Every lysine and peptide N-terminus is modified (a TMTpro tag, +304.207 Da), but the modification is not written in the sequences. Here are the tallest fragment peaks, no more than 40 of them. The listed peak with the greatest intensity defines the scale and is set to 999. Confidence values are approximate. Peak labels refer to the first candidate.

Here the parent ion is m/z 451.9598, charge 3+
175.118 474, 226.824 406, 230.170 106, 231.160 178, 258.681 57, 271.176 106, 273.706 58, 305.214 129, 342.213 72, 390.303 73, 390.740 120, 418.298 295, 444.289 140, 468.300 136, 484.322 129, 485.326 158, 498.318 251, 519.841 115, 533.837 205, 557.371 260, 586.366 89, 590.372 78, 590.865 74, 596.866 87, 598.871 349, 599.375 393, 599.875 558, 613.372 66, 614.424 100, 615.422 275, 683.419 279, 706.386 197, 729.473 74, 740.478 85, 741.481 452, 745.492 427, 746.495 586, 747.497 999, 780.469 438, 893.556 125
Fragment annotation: 175.118 (y1+ +R) | 586.366 (y5+) | 683.419 (y6+ +P) | 342.213 (y6++) | 780.469 (y7+ +P) | 390.740 (y7++) | 893.556 (y8+ +L) | 231.160 (b1++ +R) | 498.318 (b6++) | 533.837 (b7++ +A) | 271.176 (y2-NH3+) | 557.371 (b2-NH3+) | 305.214 (whole tag)
Peptide call: RLPPLNALR
Certainty: 99%
Alternative assignments: n/a
Modifications: only the fixed ones
Theoretical neutral mass: 1352.8577 Da
Precursor mass error: -0.1 ppm
Matched intensity: 30%
Bonds covered: 7 of 8
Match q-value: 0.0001
Order not fixed by the main ion series: L5-N6

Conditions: Protease for the digest: trypsin. Data acquired on Orbitrap Fusion Lumos.